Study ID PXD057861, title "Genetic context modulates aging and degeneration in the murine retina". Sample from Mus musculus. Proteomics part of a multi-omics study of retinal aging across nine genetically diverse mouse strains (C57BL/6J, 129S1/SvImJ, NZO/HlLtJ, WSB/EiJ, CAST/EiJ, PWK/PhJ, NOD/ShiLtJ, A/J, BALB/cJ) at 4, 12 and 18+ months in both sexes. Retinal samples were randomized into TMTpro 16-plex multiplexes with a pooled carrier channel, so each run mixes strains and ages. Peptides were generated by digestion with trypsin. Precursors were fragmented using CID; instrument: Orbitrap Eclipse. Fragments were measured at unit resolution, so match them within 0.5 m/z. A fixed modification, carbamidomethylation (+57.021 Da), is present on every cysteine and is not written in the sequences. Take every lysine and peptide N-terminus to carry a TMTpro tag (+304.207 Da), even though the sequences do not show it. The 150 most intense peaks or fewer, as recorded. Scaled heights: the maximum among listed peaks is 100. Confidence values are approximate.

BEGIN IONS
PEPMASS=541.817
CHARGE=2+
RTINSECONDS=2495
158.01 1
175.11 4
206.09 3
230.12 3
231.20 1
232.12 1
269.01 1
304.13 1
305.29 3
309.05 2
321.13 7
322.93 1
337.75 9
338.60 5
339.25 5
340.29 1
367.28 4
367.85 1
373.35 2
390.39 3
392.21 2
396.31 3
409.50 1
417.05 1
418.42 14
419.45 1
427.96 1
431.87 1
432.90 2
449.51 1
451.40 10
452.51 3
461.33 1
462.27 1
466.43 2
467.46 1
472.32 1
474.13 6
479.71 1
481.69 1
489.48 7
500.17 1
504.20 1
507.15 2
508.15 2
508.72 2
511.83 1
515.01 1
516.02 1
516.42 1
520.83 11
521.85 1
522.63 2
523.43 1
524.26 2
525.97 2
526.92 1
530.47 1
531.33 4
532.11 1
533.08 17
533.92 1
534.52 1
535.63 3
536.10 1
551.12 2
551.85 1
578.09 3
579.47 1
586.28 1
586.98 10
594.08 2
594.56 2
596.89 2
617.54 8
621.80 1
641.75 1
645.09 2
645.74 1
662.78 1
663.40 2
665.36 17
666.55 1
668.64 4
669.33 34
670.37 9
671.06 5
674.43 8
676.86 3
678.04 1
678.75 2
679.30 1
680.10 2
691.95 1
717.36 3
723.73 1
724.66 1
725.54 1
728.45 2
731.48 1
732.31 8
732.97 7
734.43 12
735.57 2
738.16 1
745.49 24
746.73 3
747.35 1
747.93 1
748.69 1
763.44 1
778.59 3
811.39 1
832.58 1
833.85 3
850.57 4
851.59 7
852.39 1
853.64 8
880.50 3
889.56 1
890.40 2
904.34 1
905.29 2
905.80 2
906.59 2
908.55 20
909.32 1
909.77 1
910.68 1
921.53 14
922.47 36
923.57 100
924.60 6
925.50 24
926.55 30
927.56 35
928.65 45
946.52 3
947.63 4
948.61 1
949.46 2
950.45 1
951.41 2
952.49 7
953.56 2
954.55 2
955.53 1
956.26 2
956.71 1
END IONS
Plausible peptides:
  LAQGAYR (prob. 99%)
Mods: only the fixed ones
Molecular formula: C42[13C]7H80N12[15N]2O13
Calculated monoisotopic mass: 1081.6205 Da
Bonds covered: 6 of 6
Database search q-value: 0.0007
From protein: Retinol-binding protein 3 (Rbp3, P49194)
Residues: 666-672
Organism: Mus musculus
Neutral mass: 1081.619 Da
Stretches of unproven order: none
Matched peaks: 175.11 -> y1+ | 321.13 -> y2-NH3+ | 390.39 -> a1+ | 418.42 -> b1+ | 419.45 -> b1+ iso1 | 489.48 -> b2+ | 533.08 -> p-H2O++ | 617.54 -> b3+ | 665.36 -> y6+ | 666.55 -> y6+ iso1 | 674.43 -> b4+ | 728.45 -> b5-NH3+ | 745.49 -> b5+ | 908.55 -> b6+